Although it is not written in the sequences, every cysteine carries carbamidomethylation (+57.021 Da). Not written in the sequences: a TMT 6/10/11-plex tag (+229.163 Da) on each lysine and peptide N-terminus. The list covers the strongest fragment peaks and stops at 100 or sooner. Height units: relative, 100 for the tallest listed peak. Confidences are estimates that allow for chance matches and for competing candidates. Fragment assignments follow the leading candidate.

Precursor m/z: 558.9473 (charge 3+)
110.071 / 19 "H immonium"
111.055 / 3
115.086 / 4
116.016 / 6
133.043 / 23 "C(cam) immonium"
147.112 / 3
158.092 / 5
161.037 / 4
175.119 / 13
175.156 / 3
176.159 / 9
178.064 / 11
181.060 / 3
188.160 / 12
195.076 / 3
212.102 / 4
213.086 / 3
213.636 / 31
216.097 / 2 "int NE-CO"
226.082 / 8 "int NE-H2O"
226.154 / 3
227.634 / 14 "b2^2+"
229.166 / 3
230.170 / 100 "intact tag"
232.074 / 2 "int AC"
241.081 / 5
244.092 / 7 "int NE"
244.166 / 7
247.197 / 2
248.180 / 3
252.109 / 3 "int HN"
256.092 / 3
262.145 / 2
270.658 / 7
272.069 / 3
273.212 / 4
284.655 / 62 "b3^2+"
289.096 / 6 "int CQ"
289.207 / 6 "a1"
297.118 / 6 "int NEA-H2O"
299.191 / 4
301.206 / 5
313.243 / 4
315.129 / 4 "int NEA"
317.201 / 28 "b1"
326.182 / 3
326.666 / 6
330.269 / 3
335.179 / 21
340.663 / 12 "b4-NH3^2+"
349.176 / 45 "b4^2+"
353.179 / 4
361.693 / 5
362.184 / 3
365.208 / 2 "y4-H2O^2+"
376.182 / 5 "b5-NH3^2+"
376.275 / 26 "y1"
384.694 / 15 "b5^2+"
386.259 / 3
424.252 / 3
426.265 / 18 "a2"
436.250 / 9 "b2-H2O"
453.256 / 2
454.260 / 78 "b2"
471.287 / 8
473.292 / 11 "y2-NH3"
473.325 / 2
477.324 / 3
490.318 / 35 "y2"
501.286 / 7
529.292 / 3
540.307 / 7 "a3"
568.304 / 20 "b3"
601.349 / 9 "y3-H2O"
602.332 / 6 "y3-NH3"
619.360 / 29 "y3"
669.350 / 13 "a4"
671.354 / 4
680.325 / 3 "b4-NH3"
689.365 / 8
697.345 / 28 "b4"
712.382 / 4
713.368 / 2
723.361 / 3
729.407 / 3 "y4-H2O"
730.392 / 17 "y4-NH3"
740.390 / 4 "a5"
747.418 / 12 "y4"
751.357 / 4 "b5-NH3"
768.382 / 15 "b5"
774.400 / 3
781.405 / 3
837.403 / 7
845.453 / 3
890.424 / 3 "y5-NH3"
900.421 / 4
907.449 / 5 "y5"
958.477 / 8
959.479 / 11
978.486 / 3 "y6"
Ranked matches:
- SHNEACQENK (confidence 99%)
PTMs: only the fixed ones | Theoretical neutral mass: 1673.8197 Da | Backbone bonds with an ion: 9 of 9 | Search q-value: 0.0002 | Organism: Homo sapiens | Order not shown by the fragments: none

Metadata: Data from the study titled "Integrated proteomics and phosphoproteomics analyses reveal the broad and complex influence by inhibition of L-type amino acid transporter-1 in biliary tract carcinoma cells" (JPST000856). Sampled organism(s): Homo sapiens. Experimental condition: strain: KKU-100; material: biliary tract cancer cells; extract: whole proteome. Digestion: trypsin. The instrument in this experiment was Q Exactive.